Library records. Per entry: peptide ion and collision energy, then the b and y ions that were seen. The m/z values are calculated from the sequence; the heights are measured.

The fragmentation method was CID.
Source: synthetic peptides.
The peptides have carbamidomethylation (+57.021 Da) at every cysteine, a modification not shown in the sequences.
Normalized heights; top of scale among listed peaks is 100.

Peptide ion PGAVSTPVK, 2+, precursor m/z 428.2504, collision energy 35
(147.113 12%) y1 / (155.081 35%) b2
(226.119 58%) b3 / (246.181 2%) y2
(315.695 2%) y6^2 / (325.187 41%) b4
(343.234 27%) y3 / (351.213 3%) y7^2
(379.724 5%) y8^2 / (412.219 10%) b5
(444.282 16%) y4 / (513.267 13%) b6
(531.314 94%) y5 / (610.320 2%) b7
(630.382 55%) y6 / (701.419 64%) y7
(709.388 15%) b8 / (758.441 100%) y8

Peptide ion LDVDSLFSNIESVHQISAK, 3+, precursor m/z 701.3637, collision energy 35
(229.118 7%) b2 / (328.187 4%) b3
(418.266 1%) y4 / (435.246 4%) y8^2
(443.214 6%) b4 / (499.767 1%) y9^2
(530.246 4%) b5 / (546.325 1%) y5
(556.309 3%) y10^2 / (613.330 11%) y11^2
(643.330 13%) b6 / (656.846 13%) y12^2
(683.383 26%) y6 / (730.381 77%) y13^2
(778.883 3%) b14^2 / (786.923 24%) y14^2
(790.398 5%) b7 / (830.439 44%) y15^2
(877.430 2%) b8 / (887.952 65%) y16^2
(899.455 2%) b16^2 / (937.486 100%) y17^2
(942.971 1%) b17^2 / (995.000 8%) y18^2
(1233.600 1%) b11

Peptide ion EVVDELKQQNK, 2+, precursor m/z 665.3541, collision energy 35
(229.118 8%) b2 / (261.156 5%) y2
(323.188 1%) y5^2 / (328.187 2%) b3
(379.730 1%) y6^2 / (389.214 100%) y3
(407.221 5%) b7^2 / (443.214 9%) b4
(444.251 2%) y7^2 / (471.251 13%) b8^2
(517.273 5%) y4 / (535.280 31%) b9^2
(551.299 9%) y9^2 / (572.256 3%) b5
(592.301 7%) b10^2 / (600.833 48%) y10^2
(685.340 1%) b6 / (813.435 3%) b7
(941.494 32%) b8 / (1002.521 1%) y8
(1069.552 4%) b9 / (1183.595 62%) b10
(1200.658 2%) y10

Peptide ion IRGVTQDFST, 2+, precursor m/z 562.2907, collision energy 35
(207.098 16%) y2 / (270.192 5%) b2
(328.198 2%) b6^2 / (354.166 5%) y3
(385.711 5%) b7^2 / (426.282 25%) b4
(459.246 30%) b8^2 / (469.193 6%) y4
(502.762 100%) b9^2 / (527.330 19%) b5
(597.251 9%) y5 / (655.389 25%) b6
(698.299 15%) y6 / (770.416 38%) b7
(854.389 9%) y8 / (917.484 98%) b8
(1004.516 19%) b9

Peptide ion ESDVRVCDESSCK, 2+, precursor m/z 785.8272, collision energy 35
(307.143 5%) y2 / (332.109 1%) b3
(343.677 2%) b6^2 / (394.175 4%) y3
(481.208 20%) y4 / (570.742 1%) y9^2
(587.278 3%) b5 / (610.250 29%) y5
(620.276 100%) y10^2 / (632.759 3%) b11^2
(677.790 7%) y11^2 / (686.347 7%) b6
(712.774 2%) b12^2 / (721.306 22%) y12^2
(725.277 6%) y6 / (846.377 4%) b7
(885.308 9%) y7 / (961.404 33%) b8
(984.376 8%) y8 / (1090.447 11%) b9
(1140.477 3%) y9 / (1177.479 3%) b10
(1264.511 6%) b11 / (1424.542 5%) b12

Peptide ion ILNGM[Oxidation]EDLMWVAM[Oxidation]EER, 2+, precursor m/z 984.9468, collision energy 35
(304.162 7%) y2 / (341.218 1%) b3
(398.240 1%) b4 / (433.204 11%) y3
(545.275 2%) b5 / (580.240 22%) y4
(651.277 94%) y5 / (674.318 5%) b6
(750.345 58%) y6 / (786.331 1%) y12^2
(789.345 13%) b7 / (814.841 5%) y13^2
(871.863 20%) y14^2 / (902.429 13%) b8
(928.405 11%) y15^2 / (936.424 100%) y7
(1033.469 22%) b9 / (1067.465 49%) y8
(1180.549 16%) y9 / (1219.549 16%) b10
(1295.576 14%) y10 / (1318.617 30%) b11
(1389.654 10%) b12 / (1424.618 14%) y11
(1536.690 4%) b13 / (1571.654 3%) y12
(1628.675 9%) y13 / (1665.732 3%) b14
(1742.718 3%) y14 / (1794.775 5%) b15

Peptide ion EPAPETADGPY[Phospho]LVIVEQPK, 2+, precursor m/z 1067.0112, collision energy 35
(372.224 5%) y3 / (395.193 2%) b4
(501.267 13%) y4 / (524.235 2%) b5
(584.804 3%) y9^2 / (600.335 29%) y5
(625.283 2%) b6 / (661.841 3%) y11^2
(696.320 5%) b7 / (713.419 21%) y6
(719.355 5%) y12^2 / (754.873 2%) y13^2
(805.397 11%) y14^2 / (811.347 19%) b8
(812.488 16%) y7 / (868.368 3%) b9
(918.445 92%) y16^2 / (925.572 8%) y8
(953.964 21%) y17^2 / (965.421 3%) b10
(1002.490 5%) y18^2 / (1168.601 3%) y9
(1265.654 15%) y10 / (1321.535 17%) b12
(1322.676 100%) y11 / (1420.603 8%) b13
(1437.703 38%) y12 / (1508.740 18%) y13
(1533.687 4%) b14 / (1609.787 15%) y14
(1632.756 4%) b15 / (1738.830 1%) y15
(1889.857 2%) b17

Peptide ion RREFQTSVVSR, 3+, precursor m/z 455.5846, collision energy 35
(157.108 14%) b2^2 / (175.119 46%) y1
(221.630 39%) b3^2 / (230.648 4%) y4^2
(262.151 21%) y2 / (274.164 4%) y5^2
(295.164 11%) b4^2 / (313.210 7%) b2
(359.193 32%) b5^2 / (361.219 75%) y3
(409.717 18%) b6^2 / (442.252 18%) b3
(460.288 25%) y4 / (462.251 4%) y8^2
(502.767 100%) b8^2 / (526.772 4%) y9^2
(547.320 86%) y5 / (552.301 75%) b9^2
(589.320 21%) b4 / (595.817 50%) b10^2
(604.823 46%) y10^2 / (648.367 61%) y6
(776.426 7%) y7 / (923.495 21%) y8